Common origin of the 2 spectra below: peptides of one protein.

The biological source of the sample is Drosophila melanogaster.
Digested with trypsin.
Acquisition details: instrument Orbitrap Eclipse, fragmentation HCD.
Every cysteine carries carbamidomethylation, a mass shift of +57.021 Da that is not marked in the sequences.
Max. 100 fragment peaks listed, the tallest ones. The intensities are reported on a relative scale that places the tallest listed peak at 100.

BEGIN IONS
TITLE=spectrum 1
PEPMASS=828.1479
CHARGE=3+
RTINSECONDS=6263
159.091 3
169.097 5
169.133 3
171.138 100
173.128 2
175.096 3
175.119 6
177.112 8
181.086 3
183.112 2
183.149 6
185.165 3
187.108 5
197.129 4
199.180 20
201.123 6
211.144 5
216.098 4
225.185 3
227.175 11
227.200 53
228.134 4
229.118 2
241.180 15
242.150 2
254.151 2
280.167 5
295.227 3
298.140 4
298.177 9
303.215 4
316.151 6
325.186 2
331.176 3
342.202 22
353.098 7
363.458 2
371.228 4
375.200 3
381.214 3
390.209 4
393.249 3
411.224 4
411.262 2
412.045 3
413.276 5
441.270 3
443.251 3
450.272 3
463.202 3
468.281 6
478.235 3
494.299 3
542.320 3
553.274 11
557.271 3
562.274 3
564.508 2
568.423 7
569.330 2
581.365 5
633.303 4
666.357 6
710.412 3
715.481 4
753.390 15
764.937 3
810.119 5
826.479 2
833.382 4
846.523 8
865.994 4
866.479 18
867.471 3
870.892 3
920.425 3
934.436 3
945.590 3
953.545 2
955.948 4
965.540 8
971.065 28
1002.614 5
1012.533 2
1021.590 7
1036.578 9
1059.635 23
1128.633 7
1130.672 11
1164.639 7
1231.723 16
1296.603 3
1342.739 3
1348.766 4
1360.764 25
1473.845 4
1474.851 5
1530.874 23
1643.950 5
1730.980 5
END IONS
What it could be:
#1 LLDVTPLSLGIETAGGVMSVLIKR	99%
Peak assignments: y1 at 175.12, a2 at 199.18, b2 at 227.18, internal VTP-H2O at 280.17, internal DVT-H2O at 298.14, internal VTP at 298.18, y2 at 303.22, internal DVT at 316.15, b3 at 342.20, internal LSLG at 371.23, internal VTPL at 411.26, a4 at 413.28, b4 at 441.27, internal PLSLG at 468.28, b5 at 542.32, internal PLSLGI at 581.37, y6 at 715.48, y7 at 846.52, y17++ at 865.99, y8 at 945.59, y19++ at 971.07, y9 at 1002.61, y20++ at 1021.59, y10 at 1059.64, y22++ at 1128.63, y11 at 1130.67, y12 at 1231.72, y13-H2O at 1342.74, y13 at 1360.76, y14 at 1473.85, y14 13C at 1474.85, y15 at 1530.87, y16 at 1643.95, y17 at 1730.98

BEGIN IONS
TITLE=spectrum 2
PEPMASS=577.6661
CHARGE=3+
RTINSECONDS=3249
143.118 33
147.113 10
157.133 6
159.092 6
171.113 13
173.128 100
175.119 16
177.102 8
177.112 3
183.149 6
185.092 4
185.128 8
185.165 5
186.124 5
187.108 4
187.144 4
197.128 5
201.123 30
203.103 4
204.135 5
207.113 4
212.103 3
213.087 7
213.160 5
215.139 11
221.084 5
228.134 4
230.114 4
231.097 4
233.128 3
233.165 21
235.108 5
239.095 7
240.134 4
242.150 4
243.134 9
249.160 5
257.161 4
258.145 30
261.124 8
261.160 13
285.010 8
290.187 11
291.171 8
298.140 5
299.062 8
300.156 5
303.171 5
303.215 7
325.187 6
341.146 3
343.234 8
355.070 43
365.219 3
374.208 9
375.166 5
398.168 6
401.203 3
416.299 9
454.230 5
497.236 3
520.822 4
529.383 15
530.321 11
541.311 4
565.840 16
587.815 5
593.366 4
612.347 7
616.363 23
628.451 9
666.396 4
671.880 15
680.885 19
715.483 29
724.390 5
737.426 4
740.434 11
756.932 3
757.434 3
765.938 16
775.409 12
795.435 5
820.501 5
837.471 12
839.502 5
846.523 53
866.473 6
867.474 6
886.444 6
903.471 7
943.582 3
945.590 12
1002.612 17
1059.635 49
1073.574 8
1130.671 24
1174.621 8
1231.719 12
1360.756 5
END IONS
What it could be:
#1 SLGIETAGGVMSVLIKR	99%
Peak assignments: internal LG-CO at 143.12, internal LG at 171.11, a2 at 173.13, y1 at 175.12, internal VL-CO at 185.17, internal SV at 187.11, b2 at 201.12, internal ET-CO at 203.10, internal TAG-H2O at 212.10, internal ET-H2O at 213.09, internal VL at 213.16, internal IE-CO at 215.14, internal TAG at 230.11, internal ET at 231.10, b3-H2O at 240.13, internal IE at 243.13, b3 at 258.15, internal GIE at 300.16, y2 at 303.22, internal GIET at 401.20, y3 at 416.30, y4 at 529.38, y10++ at 530.32, y11++ at 565.84, y12++ at 616.36, y5 at 628.45, y13-H2O++ at 671.88, y13++ at 680.89, y6 at 715.48, y14++ at 737.43, y15-H2O++ at 756.93, y15-H2O++ 13C at 757.43, y15++ at 765.94, y7 at 846.52, y8 at 945.59, y9 at 1002.61, y10 at 1059.64, y11 at 1130.67, y12 at 1231.72, y13 at 1360.76

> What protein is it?
Heat shock 70 kDa protein cognate 4 (Hsc70-4, P11147).

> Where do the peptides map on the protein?
LLDVTPLSLGIETAGGVMSVLIKR (393-416), SLGIETAGGVMSVLIKR (400-416).

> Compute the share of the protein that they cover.
Of 651 residues, they cover 24 (4%).